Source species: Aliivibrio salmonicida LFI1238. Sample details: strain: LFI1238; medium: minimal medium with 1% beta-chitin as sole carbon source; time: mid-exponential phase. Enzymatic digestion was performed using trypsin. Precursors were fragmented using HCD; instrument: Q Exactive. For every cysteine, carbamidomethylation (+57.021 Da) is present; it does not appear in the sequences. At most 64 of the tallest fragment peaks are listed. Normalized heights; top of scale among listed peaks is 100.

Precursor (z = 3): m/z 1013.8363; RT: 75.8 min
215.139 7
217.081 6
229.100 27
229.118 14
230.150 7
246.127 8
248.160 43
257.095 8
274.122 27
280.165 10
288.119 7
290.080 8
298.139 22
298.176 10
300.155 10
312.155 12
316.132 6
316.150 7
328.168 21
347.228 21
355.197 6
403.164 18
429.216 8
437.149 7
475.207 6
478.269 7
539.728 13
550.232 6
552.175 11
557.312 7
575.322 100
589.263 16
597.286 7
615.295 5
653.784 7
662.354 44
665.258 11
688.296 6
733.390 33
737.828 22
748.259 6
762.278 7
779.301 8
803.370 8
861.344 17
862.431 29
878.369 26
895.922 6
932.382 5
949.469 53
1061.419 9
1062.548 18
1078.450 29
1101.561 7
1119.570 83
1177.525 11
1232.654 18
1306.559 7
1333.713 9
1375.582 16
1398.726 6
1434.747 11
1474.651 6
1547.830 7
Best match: LCEFDNVAEVESVLTTLGLSEASPMVTK (confidence 99%)
Theoretical neutral mass: 3038.4828 Da; Bonds covered: 23 of 27; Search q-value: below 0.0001; Source protein: UPF0502 protein VSAL_II0605 (VSAL_II0605, B6ERM6); Residues: 123-150; Protein's organism: Aliivibrio salmonicida; Neutral mass: 3038.487 Da
Assignments: {"y2": 248.160, "y3": 347.228, "y4": 478.269, "y5": 575.322, "y6": 662.354, "y7": 733.390, "y8": 862.431, "y9": 949.469, "y10": 1062.548, "y11": 1119.570, "y12": 1232.654, "y13": 1333.713, "y14": 1434.747, "y15": 1547.830, "b2": 274.122, "b3": 403.164, "b4": 550.232, "b5": 665.258, "b6": 779.301, "b7": 878.369, "b9": 1078.450, "b10": 1177.525, "b11": 1306.559, "y2-H2O": 230.150, "y5-H2O": 557.312, "y11-H2O": 1101.561, "b6-NH3": 762.278, "b7-NH3": 861.344, "b8-NH3": 932.382, "b9-NH3": 1061.419, "b12-H2O": 1375.582, "b13-H2O": 1474.651, "a2": 246.127, "int. LT": 215.139, "int. ES": 217.081, "int. PM": 229.100, "int. EV": 229.118, "int. SEA": 288.119, "int. CE": 290.080, "int. VES-H2O": 298.139, "int. VAE": 300.155, "int. SPM": 316.132, "int. VES": 316.150, "int. PMV": 328.168, "int. PMVT": 429.216, "int. CEF": 437.149, "int. CEFD": 552.175}